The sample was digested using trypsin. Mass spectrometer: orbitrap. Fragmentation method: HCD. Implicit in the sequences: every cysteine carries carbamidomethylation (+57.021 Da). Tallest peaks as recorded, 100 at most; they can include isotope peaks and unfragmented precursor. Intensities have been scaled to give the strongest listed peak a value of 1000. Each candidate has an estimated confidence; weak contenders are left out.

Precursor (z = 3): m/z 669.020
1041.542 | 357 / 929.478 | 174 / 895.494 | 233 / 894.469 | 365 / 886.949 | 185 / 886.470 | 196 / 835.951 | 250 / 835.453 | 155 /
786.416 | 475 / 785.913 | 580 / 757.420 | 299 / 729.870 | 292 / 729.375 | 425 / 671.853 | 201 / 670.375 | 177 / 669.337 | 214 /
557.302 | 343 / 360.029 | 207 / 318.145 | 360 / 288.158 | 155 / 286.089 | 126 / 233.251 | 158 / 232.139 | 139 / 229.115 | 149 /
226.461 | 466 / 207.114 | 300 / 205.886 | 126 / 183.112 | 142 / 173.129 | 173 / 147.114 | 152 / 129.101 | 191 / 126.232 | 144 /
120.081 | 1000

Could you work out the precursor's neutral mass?
The value is 2004.038 Da, the product of (m/z − 1.00728) and 3.

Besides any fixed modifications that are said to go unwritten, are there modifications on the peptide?
No, nothing to report.

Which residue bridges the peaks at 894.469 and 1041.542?
They sit 147.073 apart, and that matches phenylalanine (F) (residue mass 147.068).

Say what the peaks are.
* 120.081 = imm. F
* 785.913 = y_14^2
* 786.416 = y_14^2 isotope
* 729.375 = y_13^2
* 894.469 = y_8
* 318.145 = b_3-H2O
* 1041.542 = y_9
* 557.302 = y_5
* 207.114 = a_2
* 757.420 = y_7
* 729.870 = y_13^2 isotope
* 835.951 = y_15^2 isotope
* 671.853 = y_12^2
* 929.478 = y_17^2
* 835.453 = y_15^2
* 229.115 = ID internal
* 232.139 = y_2

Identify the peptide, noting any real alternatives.
FSTVIDSTLFHSLPVEGR
ID confidence: 99%
Next best: none in contention

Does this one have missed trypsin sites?
None present.

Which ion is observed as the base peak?
Assignment for m/z 120.081: imm. F, i.e. the immonium ion of phenylalanine.

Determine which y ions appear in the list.
y2, y5, y7, y8, y9, y12, y13, y14, y15 and y17.

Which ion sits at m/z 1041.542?
m/z 1041.542 corresponds to y_9, i.e. the last 9 residues (FHSLPVEGR), charge 1+.